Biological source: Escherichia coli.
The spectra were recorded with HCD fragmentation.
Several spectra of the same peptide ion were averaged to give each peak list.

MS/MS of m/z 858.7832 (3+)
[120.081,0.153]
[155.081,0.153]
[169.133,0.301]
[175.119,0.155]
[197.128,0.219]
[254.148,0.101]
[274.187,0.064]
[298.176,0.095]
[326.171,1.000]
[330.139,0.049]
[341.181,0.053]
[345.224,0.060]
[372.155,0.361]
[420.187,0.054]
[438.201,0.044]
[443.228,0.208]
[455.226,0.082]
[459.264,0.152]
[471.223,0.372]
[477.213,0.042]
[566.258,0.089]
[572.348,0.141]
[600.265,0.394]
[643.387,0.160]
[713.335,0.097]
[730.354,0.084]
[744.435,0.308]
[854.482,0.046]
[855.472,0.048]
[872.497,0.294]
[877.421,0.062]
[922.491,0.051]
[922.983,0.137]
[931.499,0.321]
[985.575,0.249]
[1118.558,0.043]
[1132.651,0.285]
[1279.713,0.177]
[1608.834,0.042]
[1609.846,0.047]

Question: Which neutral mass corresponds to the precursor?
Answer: Neutral mass = 3 × (m/z − 1.00728) = 2573.328 Da.

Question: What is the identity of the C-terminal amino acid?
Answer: Arginine (R)

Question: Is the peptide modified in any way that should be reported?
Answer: Yes, record cyclisation to pyroglutamate on Q1.

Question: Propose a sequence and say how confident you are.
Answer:
1) Q[Gln->pyro-Glu]YPVEIPGVSNQFFLQTALNAVR 0.99

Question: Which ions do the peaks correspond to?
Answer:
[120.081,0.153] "immonium F"
[155.081,0.153] "PG internal"
[169.133,0.301] "PV-CO internal"
[175.119,0.155] "y1"
[197.128,0.219] "PV internal"
[254.148,0.101] "PGV internal"
[274.187,0.064] "y2"
[298.176,0.095] "?"
[326.171,1.000] "PVE internal"
[330.139,0.049] "SNQ internal"
[341.181,0.053] "PGVS internal"
[345.224,0.060] "y3"
[372.155,0.361] "b3"
[420.187,0.054] "?"
[438.201,0.044] "?"
[443.228,0.208] "a4"
[455.226,0.082] "PGVSN internal"
[459.264,0.152] "y4"
[471.223,0.372] "b4"
[477.213,0.042] "SNQF internal"
[566.258,0.089] "?"
[572.348,0.141] "y5"
[600.265,0.394] "b5"
[643.387,0.160] "y6"
[713.335,0.097] "?"
[730.354,0.084] "?"
[744.435,0.308] "y7"
[854.482,0.046] "?"
[855.472,0.048] "y8-NH3"
[872.497,0.294] "y8"
[877.421,0.062] "?"
[922.491,0.051] "y17-H2O^2"
[922.983,0.137] "y17-NH3^2"
[931.499,0.321] "y17^2"
[985.575,0.249] "y9"
[1118.558,0.043] "?"
[1132.651,0.285] "y10"
[1279.713,0.177] "y11"
[1608.834,0.042] "y14"
[1609.846,0.047] "y14 isotope"

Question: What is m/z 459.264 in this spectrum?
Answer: That peak, m/z 459.264, is y4: the last 4 residues (NAVR), charge 1+.

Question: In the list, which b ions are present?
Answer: b3, b4 and b5.